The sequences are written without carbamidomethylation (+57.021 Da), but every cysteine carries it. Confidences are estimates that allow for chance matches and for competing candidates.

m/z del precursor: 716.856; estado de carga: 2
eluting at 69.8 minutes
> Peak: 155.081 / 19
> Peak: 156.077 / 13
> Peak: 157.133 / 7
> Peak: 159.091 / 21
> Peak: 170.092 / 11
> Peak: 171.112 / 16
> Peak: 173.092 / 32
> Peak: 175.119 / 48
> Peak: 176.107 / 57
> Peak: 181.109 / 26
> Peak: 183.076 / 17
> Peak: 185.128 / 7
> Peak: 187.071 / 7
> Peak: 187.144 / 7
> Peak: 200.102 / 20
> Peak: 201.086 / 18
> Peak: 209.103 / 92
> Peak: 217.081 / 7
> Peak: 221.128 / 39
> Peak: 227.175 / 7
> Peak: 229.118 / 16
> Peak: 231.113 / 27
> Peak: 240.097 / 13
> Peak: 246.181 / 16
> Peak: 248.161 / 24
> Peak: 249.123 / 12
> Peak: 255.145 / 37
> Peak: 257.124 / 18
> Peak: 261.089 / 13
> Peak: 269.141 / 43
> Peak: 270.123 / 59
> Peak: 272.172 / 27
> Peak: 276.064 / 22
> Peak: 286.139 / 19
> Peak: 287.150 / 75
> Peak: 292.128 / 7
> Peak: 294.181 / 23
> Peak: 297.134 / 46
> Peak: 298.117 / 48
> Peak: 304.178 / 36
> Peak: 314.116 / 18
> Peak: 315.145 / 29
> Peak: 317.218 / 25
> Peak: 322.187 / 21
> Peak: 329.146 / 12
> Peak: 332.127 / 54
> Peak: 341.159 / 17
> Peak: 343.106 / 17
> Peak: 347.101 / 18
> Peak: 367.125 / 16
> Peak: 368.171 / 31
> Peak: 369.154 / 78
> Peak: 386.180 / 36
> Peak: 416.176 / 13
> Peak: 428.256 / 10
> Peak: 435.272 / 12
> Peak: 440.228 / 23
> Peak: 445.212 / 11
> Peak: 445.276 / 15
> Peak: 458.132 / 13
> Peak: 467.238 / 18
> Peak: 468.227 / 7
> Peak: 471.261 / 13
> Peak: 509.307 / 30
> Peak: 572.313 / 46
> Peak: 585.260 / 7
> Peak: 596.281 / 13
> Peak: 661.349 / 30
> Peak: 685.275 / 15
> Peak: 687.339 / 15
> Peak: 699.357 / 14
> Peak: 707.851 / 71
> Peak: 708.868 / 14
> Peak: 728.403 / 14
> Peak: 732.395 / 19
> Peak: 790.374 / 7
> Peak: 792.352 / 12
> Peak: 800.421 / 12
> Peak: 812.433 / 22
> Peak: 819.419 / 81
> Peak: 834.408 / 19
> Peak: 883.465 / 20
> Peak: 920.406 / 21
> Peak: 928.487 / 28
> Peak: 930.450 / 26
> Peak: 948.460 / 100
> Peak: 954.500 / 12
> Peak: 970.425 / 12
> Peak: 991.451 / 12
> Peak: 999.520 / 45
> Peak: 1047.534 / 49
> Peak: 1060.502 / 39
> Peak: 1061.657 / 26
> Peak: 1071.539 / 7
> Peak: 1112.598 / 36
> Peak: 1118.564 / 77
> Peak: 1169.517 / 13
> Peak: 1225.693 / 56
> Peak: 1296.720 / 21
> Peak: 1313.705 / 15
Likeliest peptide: QWAVESASEQAVK
Assignment confidence: 99%
PTMs: none; Chemical formula: C62H97N17O22; Matched intensity: 37%; Cleavages seen: 9 of 12; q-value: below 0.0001; Source protein: UvrABC system protein B (uvrB, Q5LVZ9); Position in protein: 698-710; Species: Ruegeria pomeroyi; Measured neutral mass: 1431.697 Da
Fragment ions:
y9	948.46
y8	819.42
b3-NH3	369.15
y11	1118.56
a2	287.15
precursor-H2O++	707.85
y10	1047.53
b2-NH3	298.12
b2-H2O	297.13
b3	386.18
b3-H2O	368.17
y6	661.35
b2	315.15
y9-H2O	930.45
y3	317.22
immonium W	159.09
y7	732.40
b4-H2O	467.24
y2	246.18
y4	445.28
b5-H2O	596.28
b11-H2O	1169.52
int ASEQ	416.18
int EQA	329.15
b9-H2O	970.43
y4-NH3	428.26
b4-NH3	468.23
Probable co-eluting peptide: HALLAQLDTPQAR (2+), giving y1 175.12, b2 209.10, b3 322.19, b4 435.27, y5 572.31, y6 687.34, y7 800.42, y8 928.49, y9 999.52, y10 1112.60, y11 1225.69, y12 1296.72

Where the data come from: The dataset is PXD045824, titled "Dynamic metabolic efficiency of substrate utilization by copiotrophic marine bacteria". The study's record names Alteromonas macleodii and Ruegeria pomeroyi DSS-3. Sample details: strain: DSS-3; material: cells; medium: acetate. The enzyme used for digestion was trypsin. Which instrument? Orbitrap Fusion.